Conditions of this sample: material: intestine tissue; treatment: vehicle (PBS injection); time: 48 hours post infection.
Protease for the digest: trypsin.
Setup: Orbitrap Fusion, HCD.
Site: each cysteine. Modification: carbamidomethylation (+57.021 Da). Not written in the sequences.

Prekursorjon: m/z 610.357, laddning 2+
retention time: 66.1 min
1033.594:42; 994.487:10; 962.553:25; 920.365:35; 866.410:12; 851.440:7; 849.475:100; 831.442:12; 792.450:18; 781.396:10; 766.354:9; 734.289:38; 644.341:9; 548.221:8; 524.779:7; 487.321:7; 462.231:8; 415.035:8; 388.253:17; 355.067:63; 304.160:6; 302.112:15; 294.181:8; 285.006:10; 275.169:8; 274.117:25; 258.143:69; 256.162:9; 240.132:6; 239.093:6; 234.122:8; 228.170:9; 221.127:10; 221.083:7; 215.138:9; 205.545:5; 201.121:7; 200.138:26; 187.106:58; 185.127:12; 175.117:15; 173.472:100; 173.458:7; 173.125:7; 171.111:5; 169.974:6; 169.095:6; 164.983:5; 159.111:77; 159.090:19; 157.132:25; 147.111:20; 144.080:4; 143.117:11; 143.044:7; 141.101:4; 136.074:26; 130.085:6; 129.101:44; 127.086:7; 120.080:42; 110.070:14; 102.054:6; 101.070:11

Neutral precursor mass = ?
1218.699 Da, obtained as 2 × (m/z − 1.00728).

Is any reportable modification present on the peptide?
No, nothing to report.

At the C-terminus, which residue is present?
Lysine, i.e. K.

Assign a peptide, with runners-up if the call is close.
SVALGGTFVLQK
Estimated probability: 0.99

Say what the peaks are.
ion	m/z
y8	849.475
a2	159.111
b3	258.143
b2	187.106
y1-H2O	129.101
y10	1033.594
immonium F	120.080
y9	962.553
AL-CO internal	157.132
y1	147.111
y7	792.450
y3	388.253
AL internal	185.127
VA-CO internal	143.117
immonium Q	101.070
y2	275.169
y4	487.321
y1-NH3	130.085
b3-H2O	240.132
b2-H2O	169.095
VA internal	171.111

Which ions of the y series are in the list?
y1, y2, y3, y4, y7, y8, y9 and y10.

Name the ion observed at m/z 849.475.
The signal at m/z 849.475 corresponds to y8, namely the last 8 residues (GGTFVLQK), charge 1+.

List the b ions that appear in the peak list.
b2 and b3.